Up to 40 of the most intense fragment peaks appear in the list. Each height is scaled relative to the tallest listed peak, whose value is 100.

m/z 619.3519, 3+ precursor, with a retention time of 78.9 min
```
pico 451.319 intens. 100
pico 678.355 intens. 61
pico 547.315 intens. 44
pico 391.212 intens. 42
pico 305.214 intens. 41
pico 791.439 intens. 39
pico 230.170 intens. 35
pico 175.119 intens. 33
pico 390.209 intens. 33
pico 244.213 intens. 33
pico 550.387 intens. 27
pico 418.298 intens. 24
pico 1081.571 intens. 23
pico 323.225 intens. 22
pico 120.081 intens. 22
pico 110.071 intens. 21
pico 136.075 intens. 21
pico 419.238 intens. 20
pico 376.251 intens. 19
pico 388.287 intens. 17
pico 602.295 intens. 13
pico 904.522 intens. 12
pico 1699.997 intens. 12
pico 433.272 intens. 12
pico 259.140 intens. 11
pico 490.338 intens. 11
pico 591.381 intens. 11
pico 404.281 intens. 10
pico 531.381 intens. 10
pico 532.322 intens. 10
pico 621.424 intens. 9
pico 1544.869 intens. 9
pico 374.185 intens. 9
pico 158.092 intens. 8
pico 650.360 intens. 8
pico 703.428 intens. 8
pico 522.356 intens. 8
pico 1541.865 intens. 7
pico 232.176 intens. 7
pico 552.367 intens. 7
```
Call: [TMTpro]-QNMILSDEAVK[TMTpro]
ID confidence: very high
Matched intensity: 41% | Cleavages seen: 8 of 10 | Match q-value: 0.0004 | Protein's organism: Mus musculus | Neutral mass: 1855.034 Da
Interpreted peaks: 451.319 (y1), 678.355 (b3), 547.315 (b2), 305.214 (cleaved tag), 791.439 (b4), 550.387 (y2), 904.522 (b5), 433.272 (b1), 621.424 (y3), 650.360 (a3)

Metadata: Organism(s): Mus musculus. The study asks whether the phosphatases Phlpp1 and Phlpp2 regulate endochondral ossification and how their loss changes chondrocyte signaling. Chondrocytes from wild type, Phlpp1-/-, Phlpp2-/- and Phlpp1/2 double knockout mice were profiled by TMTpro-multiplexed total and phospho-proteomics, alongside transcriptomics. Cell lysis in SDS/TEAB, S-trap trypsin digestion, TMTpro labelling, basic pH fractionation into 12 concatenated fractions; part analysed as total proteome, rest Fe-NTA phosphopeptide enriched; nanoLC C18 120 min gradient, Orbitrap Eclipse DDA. Recorded for this sample: material: chondrocytes; extract: total protein (unenriched); fraction: 03. Proteins were proteolysed with trypsin.